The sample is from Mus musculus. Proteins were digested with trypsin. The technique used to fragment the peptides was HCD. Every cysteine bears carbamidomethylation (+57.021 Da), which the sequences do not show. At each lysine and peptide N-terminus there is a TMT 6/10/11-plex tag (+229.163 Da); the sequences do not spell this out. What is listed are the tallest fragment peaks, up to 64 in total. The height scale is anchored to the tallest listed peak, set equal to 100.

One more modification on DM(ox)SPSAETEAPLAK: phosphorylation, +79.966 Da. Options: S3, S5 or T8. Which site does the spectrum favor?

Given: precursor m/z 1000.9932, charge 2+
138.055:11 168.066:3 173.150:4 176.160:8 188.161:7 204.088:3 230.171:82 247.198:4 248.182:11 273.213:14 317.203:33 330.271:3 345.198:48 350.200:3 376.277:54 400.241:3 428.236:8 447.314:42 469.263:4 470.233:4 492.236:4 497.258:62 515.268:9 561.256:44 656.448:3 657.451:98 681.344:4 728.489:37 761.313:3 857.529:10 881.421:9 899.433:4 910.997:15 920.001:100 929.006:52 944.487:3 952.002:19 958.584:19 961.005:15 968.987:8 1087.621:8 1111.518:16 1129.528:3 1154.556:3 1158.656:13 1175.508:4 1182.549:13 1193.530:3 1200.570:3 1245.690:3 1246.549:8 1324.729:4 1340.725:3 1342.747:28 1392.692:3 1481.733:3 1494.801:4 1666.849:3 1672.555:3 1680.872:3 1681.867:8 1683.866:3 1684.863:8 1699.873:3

The modification resides on S3; written in full, DM(ox)S(ph)PSAETEAPLAK. Evidence: y10 at 1245.690 and y11 at 1342.747. Fits S3. Does not fit S5. y7 at 958.584, y9 at 1158.656 and y11 at 1342.747 will fit S3 but will not fit T8.

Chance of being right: 99%
Matched peaks: 657.451 is y4, 230.171 is whole tag, 376.277 is y1, 345.198 is b1, 561.256 is b3-H3PO4, 447.314 is y2, 728.489 is y5, 317.203 is a1, 1342.747 is y11, 952.002 is parent-H3PO4(2+), 958.584 is y7, 1158.656 is y9, 857.529 is y6, 1087.621 is y8, 428.236 is b2-CH4SO, 968.987 is parent-CH4SO(2+), 1246.549 is b10-H3PO4, 1175.508 is b9-H3PO4, 492.236 is b2, 1324.729 is y11-H2O, 1245.690 is y10